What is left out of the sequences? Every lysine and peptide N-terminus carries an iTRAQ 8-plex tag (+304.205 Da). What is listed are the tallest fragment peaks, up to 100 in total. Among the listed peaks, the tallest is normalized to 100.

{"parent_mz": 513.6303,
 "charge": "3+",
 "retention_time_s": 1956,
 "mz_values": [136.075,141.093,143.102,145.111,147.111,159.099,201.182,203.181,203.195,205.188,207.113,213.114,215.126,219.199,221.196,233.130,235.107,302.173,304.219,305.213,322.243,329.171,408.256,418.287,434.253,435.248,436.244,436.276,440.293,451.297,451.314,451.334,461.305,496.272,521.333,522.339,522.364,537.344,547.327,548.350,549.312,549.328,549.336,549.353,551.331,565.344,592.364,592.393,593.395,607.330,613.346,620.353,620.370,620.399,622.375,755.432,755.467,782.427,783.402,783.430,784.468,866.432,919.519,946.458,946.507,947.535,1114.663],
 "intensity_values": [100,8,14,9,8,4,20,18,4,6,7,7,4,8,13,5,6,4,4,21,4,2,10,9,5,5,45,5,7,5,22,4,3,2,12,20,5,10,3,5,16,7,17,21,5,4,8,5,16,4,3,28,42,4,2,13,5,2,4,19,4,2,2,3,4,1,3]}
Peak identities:
y1 +K: 451.314
y2 +A: 522.364
y3 +A: 593.395
y5 +YY: 919.519
b1 +M: 436.244
b2 +L: 549.336
b3 +A: 620.370
b4 +Y: 783.430
b5 +Y: 946.507
a1: 408.256
a2: 521.333
a3: 592.393
a4: 755.432
AY-CO internal: 207.113
AY internal: 235.107
imm Y: 136.075
intact tag: 305.213
Assignment: MLAYYAAK (0.99)
Modified residues: only the fixed ones
Chemical formula: C58[13C]14H115N15[15N]2O17S
Monoisotopic mass: 1537.8788 Da
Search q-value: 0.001
Protein match: Digeranylgeranylglycerophospholipid reductase (TEU_06540, A0A097QU82)
Position in protein: 103-110
Protein's organism: Thermococcus eurythermalis

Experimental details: Taxon: Thermococcus eurythermalis. The sample: strain: A501; material: cells; medium: Thermococcales rich medium; time: mid-exponential phase; mixed conditions: pH 4, pH 7 (control), pH 9; genome: CP008887-CP008888. Proteolysis: trypsin. The instrument was TripleTOF 5600.